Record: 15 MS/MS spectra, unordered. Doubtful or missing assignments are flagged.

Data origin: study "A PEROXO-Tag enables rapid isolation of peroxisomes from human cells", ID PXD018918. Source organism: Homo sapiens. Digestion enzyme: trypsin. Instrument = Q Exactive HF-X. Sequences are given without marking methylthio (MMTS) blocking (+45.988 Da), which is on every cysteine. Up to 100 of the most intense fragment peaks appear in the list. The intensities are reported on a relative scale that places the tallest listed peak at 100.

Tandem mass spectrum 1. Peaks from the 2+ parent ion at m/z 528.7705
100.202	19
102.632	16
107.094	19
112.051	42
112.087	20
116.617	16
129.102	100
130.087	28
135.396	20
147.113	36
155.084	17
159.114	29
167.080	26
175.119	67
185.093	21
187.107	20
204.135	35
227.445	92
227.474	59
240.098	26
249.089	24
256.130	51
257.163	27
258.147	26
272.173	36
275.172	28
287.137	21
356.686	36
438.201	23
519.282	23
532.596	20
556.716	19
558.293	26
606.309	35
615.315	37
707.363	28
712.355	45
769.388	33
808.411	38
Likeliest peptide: VSTGPGPADQK [confident, 99%]
What each peak is:
m/z 129.10: y1-H2O
m/z 256.13: int. TGP
m/z 712.36: y7
m/z 615.32: y6
m/z 147.11: y1
m/z 356.69: y7++
m/z 769.39: y8
m/z 159.11: a2
m/z 275.17: y2
m/z 130.09: y1-NH3
m/z 257.16: y2-H2O
m/z 558.29: y5
m/z 258.15: y2-NH3
m/z 438.20: int. PGPAD
m/z 187.11: b2

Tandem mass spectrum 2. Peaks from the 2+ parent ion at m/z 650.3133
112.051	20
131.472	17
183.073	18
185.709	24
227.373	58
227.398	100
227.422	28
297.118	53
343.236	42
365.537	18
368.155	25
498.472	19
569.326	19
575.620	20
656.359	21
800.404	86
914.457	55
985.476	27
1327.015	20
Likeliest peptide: EANANGSSPEPVK [confident, 99%]
What each peak is:
m/z 800.40: y8
m/z 914.46: y9
m/z 297.12: b3-H2O
m/z 343.24: y3
m/z 985.48: y10
m/z 368.16: b4-H2O
m/z 656.36: y6
m/z 569.33: y5
m/z 183.07: b2-H2O

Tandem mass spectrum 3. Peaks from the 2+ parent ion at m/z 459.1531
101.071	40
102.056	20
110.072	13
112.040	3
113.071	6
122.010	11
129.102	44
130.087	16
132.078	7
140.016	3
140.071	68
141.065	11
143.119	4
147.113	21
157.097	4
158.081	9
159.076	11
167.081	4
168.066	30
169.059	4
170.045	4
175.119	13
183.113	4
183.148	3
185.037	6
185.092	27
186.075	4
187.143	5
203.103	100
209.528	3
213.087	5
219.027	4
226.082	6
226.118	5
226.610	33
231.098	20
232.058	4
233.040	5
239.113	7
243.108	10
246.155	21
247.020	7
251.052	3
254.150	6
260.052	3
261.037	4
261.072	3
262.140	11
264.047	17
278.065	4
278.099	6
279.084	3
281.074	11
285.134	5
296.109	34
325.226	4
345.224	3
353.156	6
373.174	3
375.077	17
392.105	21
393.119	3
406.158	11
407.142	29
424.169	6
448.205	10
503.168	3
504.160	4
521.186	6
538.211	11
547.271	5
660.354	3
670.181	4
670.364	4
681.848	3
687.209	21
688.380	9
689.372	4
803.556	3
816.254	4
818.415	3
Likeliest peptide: TECNQCK [confident, 99%]
What each peak is:
m/z 203.10: a2
m/z 129.10: y1-H2O
m/z 101.07: immonium Q
m/z 296.11: y2
m/z 407.14: y3-NH3
m/z 687.21: y5
m/z 147.11: y1
m/z 392.11: int. CNQ
m/z 231.10: b2
m/z 102.06: immonium E
m/z 130.09: y1-NH3
m/z 538.21: y4
m/z 406.16: y3-H2O
m/z 521.19: y4-NH3
m/z 278.10: y2-H2O
m/z 424.17: y3
m/z 213.09: b2-H2O
m/z 670.18: y5-NH3
m/z 816.25: y6
m/z 279.08: y2-NH3

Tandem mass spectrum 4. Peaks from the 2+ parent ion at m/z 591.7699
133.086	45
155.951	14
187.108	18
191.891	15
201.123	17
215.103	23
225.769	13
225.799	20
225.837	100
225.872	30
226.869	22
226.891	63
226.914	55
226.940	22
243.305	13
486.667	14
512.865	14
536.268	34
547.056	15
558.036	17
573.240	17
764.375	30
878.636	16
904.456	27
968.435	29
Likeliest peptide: VDGM(+15.99)DILCVR [probable, 90%]
What each peak is:
m/z 536.27: y4
m/z 764.38: y6
m/z 968.44: y8
m/z 215.10: b2
m/z 187.11: a2

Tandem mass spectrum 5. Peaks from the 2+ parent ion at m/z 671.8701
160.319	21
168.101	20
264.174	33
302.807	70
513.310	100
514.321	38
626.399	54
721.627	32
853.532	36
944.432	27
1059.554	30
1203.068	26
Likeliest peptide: GLLGCNIIPLQR [probable, 90%]
What each peak is:
m/z 513.31: y4
m/z 626.40: y5
m/z 853.53: y7
m/z 1059.55: y9

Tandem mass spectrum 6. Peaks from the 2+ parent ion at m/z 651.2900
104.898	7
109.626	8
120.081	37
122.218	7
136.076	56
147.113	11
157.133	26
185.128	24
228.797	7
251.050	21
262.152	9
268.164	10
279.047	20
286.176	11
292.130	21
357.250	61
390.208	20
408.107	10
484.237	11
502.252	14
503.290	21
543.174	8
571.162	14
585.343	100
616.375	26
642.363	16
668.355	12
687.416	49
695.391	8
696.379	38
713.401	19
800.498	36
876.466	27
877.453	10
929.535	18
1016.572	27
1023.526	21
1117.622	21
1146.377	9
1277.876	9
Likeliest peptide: ECFYQPMPLK [confident, 99%]
What each peak is:
m/z 585.34: y5
m/z 357.25: y3
m/z 136.08: immonium Y
m/z 696.38: y6-NH3
m/z 120.08: immonium F
m/z 876.47: y7
m/z 1023.53: y8
m/z 292.13: int. YQ
m/z 251.05: a2
m/z 279.05: b2
m/z 713.40: y6
m/z 147.11: y1
m/z 408.11: b3-H2O

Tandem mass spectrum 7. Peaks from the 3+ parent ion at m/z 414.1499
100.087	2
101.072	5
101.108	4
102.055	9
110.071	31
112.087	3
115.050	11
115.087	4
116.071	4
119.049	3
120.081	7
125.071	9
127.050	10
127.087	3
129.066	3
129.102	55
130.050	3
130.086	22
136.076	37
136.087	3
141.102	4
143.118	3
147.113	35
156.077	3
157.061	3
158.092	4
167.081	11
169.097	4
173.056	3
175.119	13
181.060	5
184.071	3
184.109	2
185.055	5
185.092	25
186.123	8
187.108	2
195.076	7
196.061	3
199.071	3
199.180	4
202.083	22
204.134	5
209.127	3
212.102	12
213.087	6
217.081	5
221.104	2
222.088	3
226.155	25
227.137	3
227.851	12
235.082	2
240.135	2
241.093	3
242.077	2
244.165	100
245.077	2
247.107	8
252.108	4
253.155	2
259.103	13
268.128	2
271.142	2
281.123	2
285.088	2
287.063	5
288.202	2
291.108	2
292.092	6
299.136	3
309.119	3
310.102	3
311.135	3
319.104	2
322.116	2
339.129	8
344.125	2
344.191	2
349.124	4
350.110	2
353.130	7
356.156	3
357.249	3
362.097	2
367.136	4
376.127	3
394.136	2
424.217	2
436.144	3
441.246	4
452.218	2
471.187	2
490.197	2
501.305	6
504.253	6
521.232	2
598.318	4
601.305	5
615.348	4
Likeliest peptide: GGDEYDNHCGK [probable, 95%]
What each peak is:
m/z 129.10: y1-H2O
m/z 136.08: immonium Y
m/z 147.11: y1
m/z 110.07: immonium H
m/z 202.08: a3
m/z 130.09: y1-NH3
m/z 115.05: b2
m/z 102.06: immonium E
m/z 186.12: y2-H2O
m/z 353.13: y3
m/z 204.13: y2
m/z 367.14: int. DNH
m/z 101.11: immonium K
m/z 436.14: b8-NH3++
m/z 187.11: y2-NH3

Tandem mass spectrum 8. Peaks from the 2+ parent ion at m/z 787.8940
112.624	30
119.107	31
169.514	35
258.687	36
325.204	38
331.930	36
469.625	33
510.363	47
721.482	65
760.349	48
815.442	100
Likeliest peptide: NVLCGNIPPDLFAR [possible, 60%]
What each peak is:
m/z 815.44: y7
m/z 760.35: b7

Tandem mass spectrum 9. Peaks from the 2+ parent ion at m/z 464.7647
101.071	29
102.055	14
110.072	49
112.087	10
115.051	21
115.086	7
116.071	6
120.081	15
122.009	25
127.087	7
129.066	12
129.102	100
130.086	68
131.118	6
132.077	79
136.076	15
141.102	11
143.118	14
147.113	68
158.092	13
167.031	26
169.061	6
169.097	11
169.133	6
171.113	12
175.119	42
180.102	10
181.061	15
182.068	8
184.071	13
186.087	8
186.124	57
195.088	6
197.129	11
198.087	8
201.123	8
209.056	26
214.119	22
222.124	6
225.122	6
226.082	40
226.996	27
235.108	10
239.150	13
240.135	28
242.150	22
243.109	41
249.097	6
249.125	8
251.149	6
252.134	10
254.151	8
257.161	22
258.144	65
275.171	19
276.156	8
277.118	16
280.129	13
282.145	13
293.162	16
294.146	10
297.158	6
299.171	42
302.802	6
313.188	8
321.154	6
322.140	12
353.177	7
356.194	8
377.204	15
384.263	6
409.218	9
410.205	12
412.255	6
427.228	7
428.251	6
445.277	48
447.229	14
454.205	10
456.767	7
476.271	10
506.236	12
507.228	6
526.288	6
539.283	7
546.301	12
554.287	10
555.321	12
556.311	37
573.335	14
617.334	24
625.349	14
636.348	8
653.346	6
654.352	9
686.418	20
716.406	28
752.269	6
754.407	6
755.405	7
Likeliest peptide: NQLQGLQK [confident, 99%]
What each peak is:
m/z 129.10: y1-H2O
m/z 147.11: y1
m/z 130.09: y1-NH3
m/z 258.14: y2-NH3
m/z 445.28: y4
m/z 299.17: int. LQG
m/z 243.11: b2
m/z 226.08: b2-NH3
m/z 556.31: y5-NH3
m/z 101.07: immonium Q
m/z 257.16: y2-H2O
m/z 686.42: y6
m/z 275.17: y2
m/z 573.34: y5
m/z 654.35: b6
m/z 636.35: b6-H2O
m/z 356.19: b3
m/z 427.23: int. QLQG
m/z 428.25: y4-NH3
m/z 412.26: int. LQGL

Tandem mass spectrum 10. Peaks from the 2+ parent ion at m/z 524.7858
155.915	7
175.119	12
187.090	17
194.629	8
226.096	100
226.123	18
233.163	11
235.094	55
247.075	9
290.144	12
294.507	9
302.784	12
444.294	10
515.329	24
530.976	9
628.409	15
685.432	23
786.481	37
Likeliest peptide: CLTGLAVGLR [confident, 99%]
What each peak is:
m/z 235.09: a2
m/z 786.48: y8
m/z 515.33: y5
m/z 685.43: y7
m/z 628.41: y6
m/z 175.12: y1
m/z 444.29: y4

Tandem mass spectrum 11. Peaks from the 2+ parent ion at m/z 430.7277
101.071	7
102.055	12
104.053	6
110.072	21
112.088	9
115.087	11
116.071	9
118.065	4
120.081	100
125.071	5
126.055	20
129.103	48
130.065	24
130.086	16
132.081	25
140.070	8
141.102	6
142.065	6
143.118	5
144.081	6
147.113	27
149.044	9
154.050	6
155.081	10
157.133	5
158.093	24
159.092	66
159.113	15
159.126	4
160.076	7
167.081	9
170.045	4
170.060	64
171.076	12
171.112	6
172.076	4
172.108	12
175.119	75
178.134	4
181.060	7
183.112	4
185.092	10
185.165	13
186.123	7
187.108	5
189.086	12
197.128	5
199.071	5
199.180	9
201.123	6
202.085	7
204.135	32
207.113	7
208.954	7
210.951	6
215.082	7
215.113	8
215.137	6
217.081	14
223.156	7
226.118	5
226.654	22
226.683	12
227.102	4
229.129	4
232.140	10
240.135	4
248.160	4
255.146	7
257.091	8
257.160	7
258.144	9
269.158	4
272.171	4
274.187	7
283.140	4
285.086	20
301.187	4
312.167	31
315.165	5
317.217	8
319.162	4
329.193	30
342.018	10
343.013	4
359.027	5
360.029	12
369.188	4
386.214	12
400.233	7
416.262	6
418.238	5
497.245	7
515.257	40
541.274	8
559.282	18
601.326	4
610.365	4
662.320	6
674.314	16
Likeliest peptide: ESVEAIGR [likely, 70%]
What each peak is:
m/z 175.12: y1
m/z 158.09: y1-NH3
m/z 217.08: b2
m/z 102.06: a1
m/z 189.09: a2
m/z 232.14: y2
m/z 112.09: immonium R-NH3
m/z 215.11: y2-NH3
m/z 416.26: y4
m/z 199.07: b2-H2O

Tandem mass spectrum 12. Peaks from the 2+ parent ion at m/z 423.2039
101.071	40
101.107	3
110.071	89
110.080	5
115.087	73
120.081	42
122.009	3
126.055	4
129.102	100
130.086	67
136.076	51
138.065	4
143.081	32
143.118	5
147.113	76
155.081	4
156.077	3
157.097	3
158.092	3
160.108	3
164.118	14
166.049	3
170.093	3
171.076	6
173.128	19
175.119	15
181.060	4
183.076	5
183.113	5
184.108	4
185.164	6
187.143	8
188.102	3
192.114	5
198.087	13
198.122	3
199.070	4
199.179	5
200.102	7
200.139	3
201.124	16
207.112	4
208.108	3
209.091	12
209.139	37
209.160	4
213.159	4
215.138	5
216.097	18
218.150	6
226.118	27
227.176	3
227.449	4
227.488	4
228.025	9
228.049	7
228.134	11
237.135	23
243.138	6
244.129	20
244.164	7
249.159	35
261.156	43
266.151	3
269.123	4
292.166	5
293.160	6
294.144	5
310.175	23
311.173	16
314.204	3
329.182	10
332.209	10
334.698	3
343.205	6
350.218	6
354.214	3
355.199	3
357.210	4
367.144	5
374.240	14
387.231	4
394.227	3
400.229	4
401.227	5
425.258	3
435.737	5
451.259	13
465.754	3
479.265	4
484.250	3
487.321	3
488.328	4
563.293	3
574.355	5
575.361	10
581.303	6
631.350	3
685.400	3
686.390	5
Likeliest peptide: HVIECAK [probable, 90%]
What each peak is:
m/z 129.10: y1-H2O
m/z 110.07: immonium H
m/z 147.11: y1
m/z 130.09: y1-NH3
m/z 209.14: a2
m/z 237.14: b2
m/z 201.12: y2-NH3
m/z 332.21: b3-H2O
m/z 218.15: y2
m/z 350.22: b3
m/z 367.14: y3
m/z 479.27: b4
m/z 200.14: y2-H2O
m/z 101.11: immonium K

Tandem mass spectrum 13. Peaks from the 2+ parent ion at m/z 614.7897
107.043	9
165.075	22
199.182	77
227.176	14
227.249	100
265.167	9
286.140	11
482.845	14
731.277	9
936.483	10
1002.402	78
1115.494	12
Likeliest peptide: LLGGFQETCSK [possible, 60%]
What each peak is:
m/z 1002.40: y9
m/z 199.18: a2
m/z 227.18: b2
m/z 1115.49: y10

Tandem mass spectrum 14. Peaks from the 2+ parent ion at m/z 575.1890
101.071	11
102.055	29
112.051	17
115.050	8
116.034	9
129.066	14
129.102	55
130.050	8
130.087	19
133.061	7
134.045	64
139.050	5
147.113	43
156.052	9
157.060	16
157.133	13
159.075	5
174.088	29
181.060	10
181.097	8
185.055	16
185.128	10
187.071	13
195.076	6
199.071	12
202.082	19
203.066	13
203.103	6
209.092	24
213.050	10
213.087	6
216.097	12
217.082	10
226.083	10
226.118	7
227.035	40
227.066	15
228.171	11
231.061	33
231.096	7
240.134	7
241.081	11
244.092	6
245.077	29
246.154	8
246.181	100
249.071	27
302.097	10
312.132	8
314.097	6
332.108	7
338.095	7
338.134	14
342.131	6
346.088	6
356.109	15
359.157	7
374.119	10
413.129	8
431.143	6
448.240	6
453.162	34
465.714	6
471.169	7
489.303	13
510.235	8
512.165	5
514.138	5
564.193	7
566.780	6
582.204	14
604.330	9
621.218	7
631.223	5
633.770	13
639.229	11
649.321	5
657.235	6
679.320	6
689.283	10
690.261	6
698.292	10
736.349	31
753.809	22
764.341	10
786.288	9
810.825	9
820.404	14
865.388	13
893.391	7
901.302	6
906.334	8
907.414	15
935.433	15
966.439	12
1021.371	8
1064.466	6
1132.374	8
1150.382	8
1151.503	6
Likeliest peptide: EPEDEGEDDD [confident, 99%]
What each peak is:
m/z 134.05: y1
m/z 453.16: b4-H2O
m/z 231.06: y2-H2O
m/z 102.06: a1
m/z 249.07: y2
m/z 209.09: b2-H2O
m/z 356.11: int. EDE-H2O
m/z 338.13: b3-H2O
m/z 582.20: b5-H2O
m/z 639.23: b6-H2O
m/z 302.10: int. DEG
m/z 374.12: int. EDE
m/z 116.03: y1-H2O
m/z 786.29: b7
m/z 471.17: b4
m/z 342.13: int. PED
m/z 657.24: b6
m/z 431.14: int. EDEG
m/z 346.09: y3-H2O
m/z 901.30: b8

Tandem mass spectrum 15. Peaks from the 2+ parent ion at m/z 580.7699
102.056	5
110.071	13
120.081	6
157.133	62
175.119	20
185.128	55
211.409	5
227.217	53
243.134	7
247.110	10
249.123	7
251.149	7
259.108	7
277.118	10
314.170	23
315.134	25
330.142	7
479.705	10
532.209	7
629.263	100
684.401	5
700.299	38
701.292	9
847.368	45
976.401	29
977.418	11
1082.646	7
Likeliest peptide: ALEFAPACHR [confident, 99%]
What each peak is:
m/z 629.26: y5
m/z 157.13: a2
m/z 185.13: b2
m/z 847.37: y7
m/z 700.30: y6
m/z 976.40: y8
m/z 315.13: y5++
m/z 314.17: b3
m/z 175.12: y1
m/z 110.07: immonium H
m/z 479.71: y8-H2O++
m/z 277.12: int. EF
m/z 243.13: int. LE
m/z 259.11: int. EF-H2O
m/z 249.12: int. EF-CO
m/z 532.21: y4
m/z 120.08: immonium F
m/z 102.06: immonium E